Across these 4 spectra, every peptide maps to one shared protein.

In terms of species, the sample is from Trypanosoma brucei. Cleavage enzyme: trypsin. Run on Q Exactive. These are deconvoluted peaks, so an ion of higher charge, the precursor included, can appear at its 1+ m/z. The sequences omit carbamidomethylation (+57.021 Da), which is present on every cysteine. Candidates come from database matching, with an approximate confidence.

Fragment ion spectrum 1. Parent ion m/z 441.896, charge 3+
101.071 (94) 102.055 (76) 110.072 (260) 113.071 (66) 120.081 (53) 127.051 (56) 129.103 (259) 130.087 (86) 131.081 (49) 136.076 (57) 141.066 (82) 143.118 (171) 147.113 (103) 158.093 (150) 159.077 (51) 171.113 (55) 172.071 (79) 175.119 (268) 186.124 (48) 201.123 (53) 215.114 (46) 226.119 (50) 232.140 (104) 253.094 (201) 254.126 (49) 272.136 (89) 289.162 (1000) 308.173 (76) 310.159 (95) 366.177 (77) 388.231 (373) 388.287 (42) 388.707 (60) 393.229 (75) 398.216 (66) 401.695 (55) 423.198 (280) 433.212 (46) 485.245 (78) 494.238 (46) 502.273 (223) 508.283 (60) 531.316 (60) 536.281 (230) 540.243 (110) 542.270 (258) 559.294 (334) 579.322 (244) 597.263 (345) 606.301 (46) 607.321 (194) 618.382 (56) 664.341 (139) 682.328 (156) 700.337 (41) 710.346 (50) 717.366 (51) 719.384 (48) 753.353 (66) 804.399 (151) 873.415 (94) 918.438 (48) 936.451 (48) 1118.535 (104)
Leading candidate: AVHDLAGTGNVGGR
Estimated confidence: 99%
Fragment annotation:
y1: 175.12
y2: 232.14
y3: 289.16
y4: 388.23
y5: 502.27
y6: 559.29
y8: 717.37
b2: 171.11
b3: 308.17
b4: 423.20
b5: 536.28
b6: 607.32
b7: 664.34
b10: 936.45
y1-NH3: 158.09
y2-NH3: 215.11
y3-NH3: 272.14
y5-NH3: 485.25
y6-NH3: 542.27
y8-NH3: 700.34
b9-H2O: 804.40
b10-H2O: 918.44
a2: 143.12
a6: 579.32
GT-CO internal: 131.08
GT-H2O internal: 141.07
GT internal: 159.08
GN internal: 172.07
HD internal: 253.09
HDL internal: 366.18
immonium H: 110.07

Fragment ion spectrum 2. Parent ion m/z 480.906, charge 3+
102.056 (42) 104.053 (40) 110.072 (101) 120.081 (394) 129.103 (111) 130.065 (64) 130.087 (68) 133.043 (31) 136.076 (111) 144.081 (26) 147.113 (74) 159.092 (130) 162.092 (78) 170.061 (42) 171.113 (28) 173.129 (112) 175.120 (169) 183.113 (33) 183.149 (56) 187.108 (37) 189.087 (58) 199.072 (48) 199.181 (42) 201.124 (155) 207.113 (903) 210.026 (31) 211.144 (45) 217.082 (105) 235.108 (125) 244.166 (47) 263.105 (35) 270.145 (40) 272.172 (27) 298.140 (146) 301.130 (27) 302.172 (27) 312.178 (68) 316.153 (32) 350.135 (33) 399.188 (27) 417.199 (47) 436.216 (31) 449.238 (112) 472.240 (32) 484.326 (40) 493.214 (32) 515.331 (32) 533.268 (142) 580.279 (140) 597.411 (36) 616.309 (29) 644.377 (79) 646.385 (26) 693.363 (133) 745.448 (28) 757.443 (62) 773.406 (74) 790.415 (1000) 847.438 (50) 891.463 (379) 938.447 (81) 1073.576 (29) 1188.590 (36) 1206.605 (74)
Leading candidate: SFDTVTPLMHHR
Estimated confidence: 99%
Fragment annotation:
y1: 175.12
y2: 312.18
y3: 449.24
y4: 580.28
y5: 693.36
y6: 790.42
y7: 891.46
y10: 1206.61
b2: 235.11
b3: 350.14
y9-H2O: 1073.58
y10-H2O: 1188.59
a2: 207.11
TV-CO internal: 173.13
TV-H2O internal: 183.11
PL-CO internal: 183.15
DT-CO internal: 189.09
DT-H2O internal: 199.07
TV internal: 201.12
PL internal: 211.14
DT internal: 217.08
FD internal: 263.11
DTV-H2O internal: 298.14
TVT internal: 302.17
DTV internal: 316.15
DTVT internal: 417.20
immonium M: 104.05
immonium H: 110.07
immonium F: 120.08

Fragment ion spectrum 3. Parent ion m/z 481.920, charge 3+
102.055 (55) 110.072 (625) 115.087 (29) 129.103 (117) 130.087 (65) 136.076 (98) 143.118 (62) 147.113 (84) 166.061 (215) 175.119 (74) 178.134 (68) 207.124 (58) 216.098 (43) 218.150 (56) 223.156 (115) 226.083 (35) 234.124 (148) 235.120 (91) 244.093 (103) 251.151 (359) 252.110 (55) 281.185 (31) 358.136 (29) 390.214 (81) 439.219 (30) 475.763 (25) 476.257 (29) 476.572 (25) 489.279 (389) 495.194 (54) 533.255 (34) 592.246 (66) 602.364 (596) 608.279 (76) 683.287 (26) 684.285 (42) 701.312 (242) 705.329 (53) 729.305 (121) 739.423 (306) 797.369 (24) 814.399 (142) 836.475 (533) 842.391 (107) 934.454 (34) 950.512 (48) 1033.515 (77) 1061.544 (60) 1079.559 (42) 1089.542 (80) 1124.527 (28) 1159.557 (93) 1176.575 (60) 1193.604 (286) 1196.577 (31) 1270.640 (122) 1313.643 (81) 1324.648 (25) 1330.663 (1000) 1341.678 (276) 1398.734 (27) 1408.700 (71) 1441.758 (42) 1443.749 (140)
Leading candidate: LHNENPHLVNTR
Estimated confidence: 99%
Fragment annotation:
y1: 175.12
y3: 390.21
y4: 489.28
y5: 602.36
y6: 739.42
y7: 836.48
y8: 950.51
y8++: 475.76
y9: 1079.56
y10: 1193.60
y11: 1330.66
b2: 251.15
b5: 608.28
b6: 705.33
b7: 842.39
y9-H2O: 1061.54
y10-NH3: 1176.58
y11-NH3: 1313.64
a2: 223.16
a7: 814.40
parent: 1443.75
PH-CO internal: 207.12
NT internal: 216.10
NE-H2O internal: 226.08
PH internal: 235.12
NE internal: 244.09
HN internal: 252.11
NEN internal: 358.14
HNEN internal: 495.19
immonium E: 102.06
immonium H: 110.07

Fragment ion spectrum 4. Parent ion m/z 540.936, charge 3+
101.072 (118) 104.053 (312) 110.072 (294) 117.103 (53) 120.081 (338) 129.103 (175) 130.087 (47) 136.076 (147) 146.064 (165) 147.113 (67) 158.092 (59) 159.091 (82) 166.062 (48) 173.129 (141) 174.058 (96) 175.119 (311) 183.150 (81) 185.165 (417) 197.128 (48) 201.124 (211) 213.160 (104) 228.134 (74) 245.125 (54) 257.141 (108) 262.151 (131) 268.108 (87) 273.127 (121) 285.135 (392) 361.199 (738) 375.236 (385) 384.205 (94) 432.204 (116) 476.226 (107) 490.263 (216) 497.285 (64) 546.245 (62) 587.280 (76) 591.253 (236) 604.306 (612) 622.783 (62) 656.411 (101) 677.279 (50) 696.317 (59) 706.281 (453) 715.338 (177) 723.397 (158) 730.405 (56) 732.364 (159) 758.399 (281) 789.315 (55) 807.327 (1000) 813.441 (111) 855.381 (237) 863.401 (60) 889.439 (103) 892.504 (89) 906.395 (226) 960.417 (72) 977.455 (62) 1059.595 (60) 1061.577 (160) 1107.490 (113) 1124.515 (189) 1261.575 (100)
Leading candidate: LVFHFNMQNDLSR
Estimated confidence: 99%
Fragment annotation:
y1: 175.12
y2: 262.15
y3: 375.24
y4: 490.26
y5: 604.31
y6: 732.36
y7: 863.40
y7++: 432.20
y8: 977.46
y9: 1124.52
y10: 1261.58
b2: 213.16
b4: 497.29
b6: 758.40
b7: 889.44
y1-NH3: 158.09
y2-NH3: 245.13
y5-NH3: 587.28
y6-NH3: 715.34
y8-NH3: 960.42
y9-NH3: 1107.49
y10-NH3++: 622.78
y11-NH3++: 696.32
a2: 185.17
a6: 730.41
LS-CO internal: 173.13
LS internal: 201.12
FH-CO internal: 257.14
FH internal: 285.14
VFH internal: 384.21
FHFN internal: 546.25
immonium Q: 101.07
immonium M: 104.05
immonium H: 110.07
immonium F: 120.08

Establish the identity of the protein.
Syntaxin binding protein 1, putative (Tb09.160.0780, Q38FW1).

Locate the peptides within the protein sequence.
LVFHFNMQNDLSR (151-163), SFDTVTPLMHHR (250-261), LHNENPHLVNTR (325-336), AVHDLAGTGNVGGR (576-589).

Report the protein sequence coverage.
51 of 641 residues, which is 8%.